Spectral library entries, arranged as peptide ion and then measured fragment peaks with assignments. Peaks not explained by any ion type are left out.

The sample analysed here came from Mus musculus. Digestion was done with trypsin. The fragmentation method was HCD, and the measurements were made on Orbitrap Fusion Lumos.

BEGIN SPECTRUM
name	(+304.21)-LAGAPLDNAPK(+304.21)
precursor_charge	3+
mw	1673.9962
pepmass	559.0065
158.0922(28) [int. NA-28]
183.1492(94) [int. PL-28]
186.0873(17) [int. NA]
211.1443(56) [int. PL]
230.0772(53) [int. DN]
274.6902(297) [y2^2]
301.1150(24) [int. DNA]
305.2146(64) [cleaved tag]
326.1713(254) [int. PLD]
390.3039(38) [a1]
418.2986(106) [b1]
440.2144(128) [int. PLDN]
451.3202(291) [y1]
489.3352(74) [b2]
511.2519(78) [int. PLDNA]
546.3577(257) [b3]
548.3733(827) [y2]
589.3998(168) [a4]
617.3948(999) [b4]
619.4118(37) [y3]
716.4265(17) [y4-17]
733.4578(25) [y4]
799.5372(13) [a6]
827.5338(49) [b6]
831.4539(35) [y5-17]
942.5588(100) [b7]
1056.6022(36) [b8]
1127.6418(17) [b9]
END SPECTRUM
Confidence in the match: 99%

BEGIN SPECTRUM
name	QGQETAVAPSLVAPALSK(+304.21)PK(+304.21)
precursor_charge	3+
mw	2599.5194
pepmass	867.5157
101.0710(142) [a1]
186.0875(184) [b2]
256.1290(101) [int. APS]
280.1657(239) [int. PSL-18]
297.1197(372) [b3-17]
298.1763(278) [int. PSL]
305.2149(197) [cleaved tag]
314.1457(223) [b3]
369.2130(153) [int. APSL]
397.2455(186) [int. PSLV]
425.1780(103) [b4-18]
426.1608(79) [b4-17]
451.3193(185) [y1]
468.2818(179) [int. PSLVA]
527.2110(97) [b5-17]
534.3578(111) [y4^2]
548.3731(999) [y2]
597.2621(110) [b6-18]
598.2529(127) [b6-17]
615.2755(75) [b6]
674.9449(515) [y7^2]
675.4468(654) [y7^2 13C]
710.4653(199) [y8^2]
801.5174(211) [int. PALSK(+304.21)]
908.5793(90) [y12^2]
980.6746(85) [y3]
1067.7101(183) [y4]
1180.7931(91) [y5]
1348.8822(458) [y7]
1349.8834(498) [y7 13C]
1419.9148(144) [y8]
1420.9240(194) [y8 13C]
END SPECTRUM
Confidence in the match: 99%